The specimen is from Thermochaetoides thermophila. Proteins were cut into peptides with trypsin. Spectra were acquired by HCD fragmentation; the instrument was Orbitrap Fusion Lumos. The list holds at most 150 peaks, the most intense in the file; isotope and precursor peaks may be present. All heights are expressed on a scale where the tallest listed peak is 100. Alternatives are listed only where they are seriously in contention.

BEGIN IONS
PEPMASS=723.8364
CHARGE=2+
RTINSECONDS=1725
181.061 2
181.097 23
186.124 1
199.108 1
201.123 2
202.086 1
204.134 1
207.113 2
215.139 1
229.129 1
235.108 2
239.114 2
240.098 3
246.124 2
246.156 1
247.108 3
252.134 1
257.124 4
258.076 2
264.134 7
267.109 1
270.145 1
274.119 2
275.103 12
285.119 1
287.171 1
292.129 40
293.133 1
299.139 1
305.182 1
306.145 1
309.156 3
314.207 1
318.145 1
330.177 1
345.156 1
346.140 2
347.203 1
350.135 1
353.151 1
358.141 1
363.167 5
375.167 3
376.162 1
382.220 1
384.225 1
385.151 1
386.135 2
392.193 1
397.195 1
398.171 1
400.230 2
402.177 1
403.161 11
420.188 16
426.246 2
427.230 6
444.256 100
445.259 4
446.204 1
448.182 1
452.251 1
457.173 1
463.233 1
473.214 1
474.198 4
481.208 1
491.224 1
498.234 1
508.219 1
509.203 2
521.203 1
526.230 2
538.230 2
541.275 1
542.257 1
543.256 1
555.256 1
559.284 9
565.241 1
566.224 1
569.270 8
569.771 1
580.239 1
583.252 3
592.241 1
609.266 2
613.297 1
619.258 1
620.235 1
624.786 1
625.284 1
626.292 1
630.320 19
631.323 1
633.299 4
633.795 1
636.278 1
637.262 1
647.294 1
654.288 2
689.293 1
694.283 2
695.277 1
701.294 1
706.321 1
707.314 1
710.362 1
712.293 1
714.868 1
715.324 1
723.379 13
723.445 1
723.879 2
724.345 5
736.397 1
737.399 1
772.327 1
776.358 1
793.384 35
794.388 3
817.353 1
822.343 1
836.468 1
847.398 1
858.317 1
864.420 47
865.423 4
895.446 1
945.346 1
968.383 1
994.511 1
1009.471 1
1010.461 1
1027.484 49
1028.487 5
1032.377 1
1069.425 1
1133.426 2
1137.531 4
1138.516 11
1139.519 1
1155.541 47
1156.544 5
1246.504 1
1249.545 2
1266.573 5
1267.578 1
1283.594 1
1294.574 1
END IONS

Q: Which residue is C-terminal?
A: Arginine, written R.

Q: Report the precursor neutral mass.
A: Using (m/z − 1.00728) × 2, the mass is 1445.658 Da.

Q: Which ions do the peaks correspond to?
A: y2 = 246.156, y3 = 347.203, y4 = 444.256, y5 = 559.284, y6 = 630.320, y7 = 793.384, y7++ = 397.195, y8 = 864.420, y9 = 1027.484, y10 = 1155.541, y11 = 1283.594, b2 = 292.129, b3 = 420.188, b4 = 583.252, b5 = 654.288, b6 = 817.353, y2-NH3 = 229.129, y3-NH3 = 330.177, y4-H2O = 426.246, y4-NH3 = 427.230, y5-H2O = 541.275, y5-NH3 = 542.257, y6-NH3 = 613.297, y7-NH3 = 776.358, y8-NH3 = 847.398, y9-H2O = 1009.471, y9-NH3 = 1010.461, y10-H2O = 1137.531, y10-NH3 = 1138.516, y10-H2O++ = 569.270, y11-NH3 = 1266.573, y11-H2O++ = 633.299, b2-H2O = 274.119, b2-NH3 = 275.103, b3-H2O = 402.177, b3-NH3 = 403.161, b4-H2O = 565.241, b4-NH3 = 566.224, b5-H2O = 636.278, b5-NH3 = 637.262, a2 = 264.134, a3 = 392.193, a4 = 555.256, a5 = 626.292, p-NH3++ = 715.324, int. PT-H2O = 181.097, int. PT = 199.108, int. YA-CO = 207.113, int. YA = 235.108, int. PTA-H2O = 252.134, int. QQ = 257.124, int. PTA = 270.145, int. AYA = 306.145, int. YAD = 350.135, int. QYA = 363.167, int. YAY = 398.171, int. QQYA = 491.224, int. QYAY = 526.230, b2 isotope = 293.133, y4 isotope = 445.259, y5-NH3 isotope = 543.256, y10-H2O++ isotope = 569.771, y6 isotope = 631.323, y11-H2O++ isotope = 633.795, y7 isotope = 794.388, y8 isotope = 865.423, y9 isotope = 1028.487, y10-NH3 isotope = 1139.519, y10 isotope = 1156.544, y11-NH3 isotope = 1267.578

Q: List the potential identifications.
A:
1) YQQYAYADPTAR [99%]

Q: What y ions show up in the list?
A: y2, y3, y4, y5, y6, y7, y8, y9, y10 and y11.

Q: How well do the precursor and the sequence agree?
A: Referenced to the computed m/z of 723.8360, the error is +0.5 ppm.